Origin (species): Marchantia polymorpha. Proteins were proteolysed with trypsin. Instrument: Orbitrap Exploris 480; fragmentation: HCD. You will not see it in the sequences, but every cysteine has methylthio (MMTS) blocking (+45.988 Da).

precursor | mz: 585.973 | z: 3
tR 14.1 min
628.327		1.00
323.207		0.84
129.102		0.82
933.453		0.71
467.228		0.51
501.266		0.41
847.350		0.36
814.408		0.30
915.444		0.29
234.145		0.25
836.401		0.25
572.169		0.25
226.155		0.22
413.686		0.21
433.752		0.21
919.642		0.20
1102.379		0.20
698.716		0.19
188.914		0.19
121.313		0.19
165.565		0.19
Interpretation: KGVSEPPKPSKEEESK
Conf.: 90%
Alternatives: -
Modifications: none | Elemental formula: C75H126N20O28 | Calculated monoisotopic mass: 1754.9050 Da | Share of listed intensity explained: 72% | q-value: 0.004 | From protein: SRP54-type proteins GTP-binding domain-containing protein (AXG93_2374s1200, A0A176WI44) | Residues: 250-265 | Neutral mass: 1754.897 Da
Fragment matches: 129.102 y1-H2O, 226.155 internal-PK, 234.145 y2, 323.207 internal-PPK, 467.228 y8++, 501.266 b5, 628.327 y11++, 814.408 y15++, 836.401 y7, 915.444 y8-H2O, 933.453 y8